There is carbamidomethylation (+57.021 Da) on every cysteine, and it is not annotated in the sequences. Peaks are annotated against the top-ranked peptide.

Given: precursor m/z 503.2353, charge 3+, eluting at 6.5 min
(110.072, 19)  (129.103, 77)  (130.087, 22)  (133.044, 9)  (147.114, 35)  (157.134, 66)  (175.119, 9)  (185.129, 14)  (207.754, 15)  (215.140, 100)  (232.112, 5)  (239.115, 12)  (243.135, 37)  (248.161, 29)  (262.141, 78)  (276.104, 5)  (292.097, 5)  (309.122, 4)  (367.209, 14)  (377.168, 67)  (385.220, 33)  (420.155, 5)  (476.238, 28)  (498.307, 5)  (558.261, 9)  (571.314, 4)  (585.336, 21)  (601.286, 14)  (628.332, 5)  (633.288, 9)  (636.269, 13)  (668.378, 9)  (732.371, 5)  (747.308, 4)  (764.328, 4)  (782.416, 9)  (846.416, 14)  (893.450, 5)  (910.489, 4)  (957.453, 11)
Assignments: 215.140 = a2, 129.103 = y1-H2O, 243.135 = b2, 147.114 = y1, 385.220 = y3, 248.161 = y2, 130.087 = y1-NH3, 585.336 = y5, 110.072 = immonium H, 846.416 = y7, 367.209 = y3-H2O, 601.286 = y11-CH4SO++, 239.115 = internal HT, 957.453 = y8-NH3, 782.416 = y7-CH4SO, 668.378 = y6-CH4SO, 633.288 = y11++, 732.371 = y6, 420.155 = internal SGM[Oxidation]Q, 276.104 = internal M[Oxidation]Q, 498.307 = y4, 292.097 = internal SGM[Oxidation]
Peptide: LESGM[Oxidation]QNM[Oxidation]SIHTK, 99%
PTMs: oxidation on M5 and oxidation on M8
Backbone bonds with an ion: 8 of 12
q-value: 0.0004
Measured neutral mass: 1506.684 Da

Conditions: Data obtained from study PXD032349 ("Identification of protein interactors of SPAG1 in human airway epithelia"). This sample is of Homo sapiens origin. The protease used was trypsin. The instrument in this experiment was Q Exactive HF; ions were fragmented by HCD.